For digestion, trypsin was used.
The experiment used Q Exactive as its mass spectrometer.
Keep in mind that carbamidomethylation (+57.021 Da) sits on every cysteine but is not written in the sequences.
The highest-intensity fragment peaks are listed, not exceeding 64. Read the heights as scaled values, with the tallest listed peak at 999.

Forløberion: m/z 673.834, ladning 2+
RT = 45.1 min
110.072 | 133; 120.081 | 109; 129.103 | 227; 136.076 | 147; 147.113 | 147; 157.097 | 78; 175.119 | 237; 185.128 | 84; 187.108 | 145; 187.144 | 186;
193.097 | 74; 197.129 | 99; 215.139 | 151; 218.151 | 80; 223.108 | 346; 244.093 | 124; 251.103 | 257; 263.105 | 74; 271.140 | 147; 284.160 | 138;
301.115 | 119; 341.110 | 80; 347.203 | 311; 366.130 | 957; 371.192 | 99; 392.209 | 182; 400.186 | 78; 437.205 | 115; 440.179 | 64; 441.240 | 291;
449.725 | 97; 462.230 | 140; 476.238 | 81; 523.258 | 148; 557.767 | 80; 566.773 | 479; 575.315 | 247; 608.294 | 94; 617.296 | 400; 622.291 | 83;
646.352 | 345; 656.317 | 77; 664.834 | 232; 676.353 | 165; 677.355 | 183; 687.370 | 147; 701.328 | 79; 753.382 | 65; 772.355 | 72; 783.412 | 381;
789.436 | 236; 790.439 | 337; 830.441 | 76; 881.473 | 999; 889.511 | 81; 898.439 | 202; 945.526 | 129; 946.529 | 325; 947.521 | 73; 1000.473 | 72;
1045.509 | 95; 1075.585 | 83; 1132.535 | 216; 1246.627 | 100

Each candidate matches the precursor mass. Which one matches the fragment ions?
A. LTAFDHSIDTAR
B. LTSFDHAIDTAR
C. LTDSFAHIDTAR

Answer: B
Matched b and y ions by option: 10 for A, 18 for B and 12 for C.

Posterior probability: 0.90
What each peak is: 110.072: imm. H, 120.081: imm. F, 175.119: y1, 185.128: int AI, 187.144: a2, 197.129: b2-H2O, 215.139: b2, 284.160: b3-H2O, 347.203: y3, 392.209: y7^2, 449.725: y8^2, 462.230: y4, 523.258: y9^2, 557.767: y10-H2O^2, 566.773: y10^2, 575.315: y5, 608.294: y11-H2O^2, 617.296: y11^2, 646.352: y6, 664.834: precursor-H2O^2, 701.328: b6, 772.355: b7, 783.412: y7, 898.439: y8, 1000.473: b9, 1045.509: y9, 1132.535: y10
Likely interfering peptide: VGNEGVITVEEAK [z=2] - 147.113: y1, 157.097: b2, 218.151: y2, 271.140: b3, 400.186: b4, 476.238: y4, 676.353: y6, 789.436: y7, 945.526: y9